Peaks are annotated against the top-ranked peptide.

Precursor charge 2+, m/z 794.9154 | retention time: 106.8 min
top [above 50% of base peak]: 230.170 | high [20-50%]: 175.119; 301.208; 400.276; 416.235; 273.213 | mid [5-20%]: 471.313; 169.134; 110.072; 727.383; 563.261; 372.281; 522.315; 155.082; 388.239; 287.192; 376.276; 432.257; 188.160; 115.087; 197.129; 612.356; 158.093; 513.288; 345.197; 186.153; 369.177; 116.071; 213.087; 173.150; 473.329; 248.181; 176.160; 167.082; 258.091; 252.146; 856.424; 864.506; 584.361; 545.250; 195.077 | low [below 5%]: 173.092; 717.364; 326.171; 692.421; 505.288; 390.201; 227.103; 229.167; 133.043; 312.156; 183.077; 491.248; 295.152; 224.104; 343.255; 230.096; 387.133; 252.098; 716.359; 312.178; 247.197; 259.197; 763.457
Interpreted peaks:
175.119	y1
563.261	y4
301.208	b1
400.276	b2
471.313	b3
158.093	y1-NH3
545.250	y4-H2O
273.213	a1
372.281	a2
230.170	intact tag
Peptide matches:
  (+229.16)-AVAPETLDQMER [90%]
Modified residues: a TMT 6/10/11-plex tag on the N-terminus; Calculated mass: 1587.8129 Da; Intensity explained: 43%; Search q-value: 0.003; Observed mass: 1587.816 Da; Residues whose order the peaks leave open: P4-D8, Q9-E11

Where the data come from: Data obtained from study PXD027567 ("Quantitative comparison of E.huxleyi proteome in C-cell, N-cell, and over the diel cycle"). Taxonomy: Emiliania huxleyi. Quantitative TMT proteomics of whole-cell Emiliania huxleyi proteome over a 24 hour light/dark cycle, and comparing calcifying C-cells with non-calcifying N-cells. The design samples time points across the diel cycle. Proteins were digested with trypsin. How were the spectra acquired? On Q Exactive HF, using HCD.